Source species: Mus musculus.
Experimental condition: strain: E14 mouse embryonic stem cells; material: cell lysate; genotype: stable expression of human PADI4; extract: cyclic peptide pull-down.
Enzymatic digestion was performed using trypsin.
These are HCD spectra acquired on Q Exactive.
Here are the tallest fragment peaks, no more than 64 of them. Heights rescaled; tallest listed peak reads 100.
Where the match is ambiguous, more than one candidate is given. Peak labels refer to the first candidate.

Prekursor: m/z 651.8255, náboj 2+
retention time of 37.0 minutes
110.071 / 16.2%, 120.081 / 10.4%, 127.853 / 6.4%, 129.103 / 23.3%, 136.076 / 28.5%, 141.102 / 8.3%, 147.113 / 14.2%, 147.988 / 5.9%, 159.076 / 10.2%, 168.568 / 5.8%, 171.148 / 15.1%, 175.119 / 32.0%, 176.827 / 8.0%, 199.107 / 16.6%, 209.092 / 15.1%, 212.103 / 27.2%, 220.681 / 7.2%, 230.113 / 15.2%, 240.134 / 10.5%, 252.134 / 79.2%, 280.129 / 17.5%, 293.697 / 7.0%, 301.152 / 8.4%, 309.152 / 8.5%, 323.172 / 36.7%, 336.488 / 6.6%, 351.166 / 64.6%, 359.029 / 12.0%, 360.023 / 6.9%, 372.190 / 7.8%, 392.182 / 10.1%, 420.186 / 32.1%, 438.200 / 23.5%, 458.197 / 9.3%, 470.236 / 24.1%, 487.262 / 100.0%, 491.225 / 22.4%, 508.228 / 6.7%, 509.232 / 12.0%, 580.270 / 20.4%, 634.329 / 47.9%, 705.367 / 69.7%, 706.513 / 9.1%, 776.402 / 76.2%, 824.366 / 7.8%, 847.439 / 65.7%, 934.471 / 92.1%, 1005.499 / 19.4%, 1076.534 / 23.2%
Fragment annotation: 175.119 -> y1; 487.262 -> y4; 634.329 -> y5; 705.367 -> y6; 776.402 -> y7; 847.439 -> y8; 934.471 -> y9; 1005.499 -> y10; 1076.534 -> y11; 470.236 -> y4-NH3; 209.092 -> b2-H2O; 280.129 -> b3-H2O; 351.166 -> b4-H2O; 438.200 -> b5-H2O; 509.232 -> b6-H2O; 580.270 -> b7-H2O; 199.107 -> a2; 159.076 -> AS internal; 212.103 -> AAS-H2O internal; 230.113 -> AAS internal; 240.134 -> PAA internal; 301.152 -> AASA internal; 120.081 -> Imm-F
Possible sequences:
#1 EPAASAAAFPSQR (confident)
Mass error: +0.0 ppm
Explained intensity: 67%